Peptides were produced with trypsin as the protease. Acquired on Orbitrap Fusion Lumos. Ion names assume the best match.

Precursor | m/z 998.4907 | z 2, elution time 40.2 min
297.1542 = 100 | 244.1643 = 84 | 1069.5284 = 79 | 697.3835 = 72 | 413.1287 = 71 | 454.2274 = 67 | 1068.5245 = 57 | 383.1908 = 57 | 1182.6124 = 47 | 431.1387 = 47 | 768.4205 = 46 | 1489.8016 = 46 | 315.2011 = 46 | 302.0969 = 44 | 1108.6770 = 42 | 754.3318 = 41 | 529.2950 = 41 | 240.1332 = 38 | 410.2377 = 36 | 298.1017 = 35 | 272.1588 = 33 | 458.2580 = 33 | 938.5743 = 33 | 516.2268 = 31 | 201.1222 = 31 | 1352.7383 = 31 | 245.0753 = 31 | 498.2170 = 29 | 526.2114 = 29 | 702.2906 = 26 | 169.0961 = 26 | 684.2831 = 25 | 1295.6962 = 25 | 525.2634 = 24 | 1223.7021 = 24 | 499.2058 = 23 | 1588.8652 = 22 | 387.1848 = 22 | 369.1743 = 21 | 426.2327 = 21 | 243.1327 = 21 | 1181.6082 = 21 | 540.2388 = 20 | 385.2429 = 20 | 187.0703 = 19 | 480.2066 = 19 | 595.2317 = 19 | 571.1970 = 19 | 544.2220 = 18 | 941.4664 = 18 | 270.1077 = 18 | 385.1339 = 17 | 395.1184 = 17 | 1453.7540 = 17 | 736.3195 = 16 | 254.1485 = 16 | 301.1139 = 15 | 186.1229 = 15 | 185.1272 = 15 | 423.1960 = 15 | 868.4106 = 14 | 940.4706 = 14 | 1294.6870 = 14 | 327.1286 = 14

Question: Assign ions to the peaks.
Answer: 244.1643 y2+ +PK; 315.2011 y3+ +A; 458.2580 y4+ +E[Methyl]; 529.2950 y5+ +A; 697.3835 y7+ +PA; 768.4205 y8+ +A; 940.4706 y10+ +GD; 1068.5245 y12+ +AG; 1181.6082 y13+ +L; 1294.6870 y14+ +L; 187.0703 b2+ +EG; 431.1387 b4+ +ED; 544.2220 b5+ +I; 702.2906 b7+ +SA; 298.1017 b3-H2O+; 413.1287 b4-H2O+; 526.2114 b5-H2O+; 684.2831 b7-H2O+; 516.2268 a5+; 240.1332 APA internal; 254.1485 ISA-H2O internal; 272.1588 ISA internal; 301.1139 AGGD internal; 302.0969 GED internal; 383.1908 PAAE[Methyl] internal; 385.2429 ISAL internal; 387.1848 DISA internal; 454.2274 PAAE[Methyl]A internal

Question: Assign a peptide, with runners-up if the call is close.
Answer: EGEDISALLAGGDAPAAE[Methyl]APK (90%)

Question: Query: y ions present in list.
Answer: y2, y3, y4, y5, y7, y8, y10, y12, y13 and y14.